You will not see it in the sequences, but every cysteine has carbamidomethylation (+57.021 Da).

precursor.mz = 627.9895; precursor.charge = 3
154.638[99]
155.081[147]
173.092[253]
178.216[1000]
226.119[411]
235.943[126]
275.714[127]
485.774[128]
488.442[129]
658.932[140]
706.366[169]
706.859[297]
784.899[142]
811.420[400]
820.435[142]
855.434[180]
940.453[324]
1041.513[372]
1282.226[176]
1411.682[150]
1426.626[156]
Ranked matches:
- ATAAGVK(gg)QTESTSFLEK [0.90]
Modifications: a diglycine remnant of ubiquitin on K7; Chemical formula: C80H132N22O30; Calculated monoisotopic mass: 1880.9480 Da; Bond coverage: 5 of 16; Species: Homo sapiens; Measured neutral mass: 1880.947 Da; Order not fixed by the main ion series: A1-T2, A3-V6, K7-Q8, S11-K17
Peak identities:
b2-H2O+	155.08
b2+	173.09
b3-H2O+	226.12
y11++	706.37
y7+	811.42
y15++	855.43
y8+	940.45
y9+	1041.51
y11+	1411.68

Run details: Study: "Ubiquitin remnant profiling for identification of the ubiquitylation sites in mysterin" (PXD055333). Sampled organism(s): Homo sapiens. Sample conditions: strain: HEK293T; material: cells; extract: K-ε-GG ubiquitin remnant peptide enrichment. Enzymatic digestion was performed using trypsin. Fragmentation by HCD; spectra measured on Orbitrap Fusion Lumos.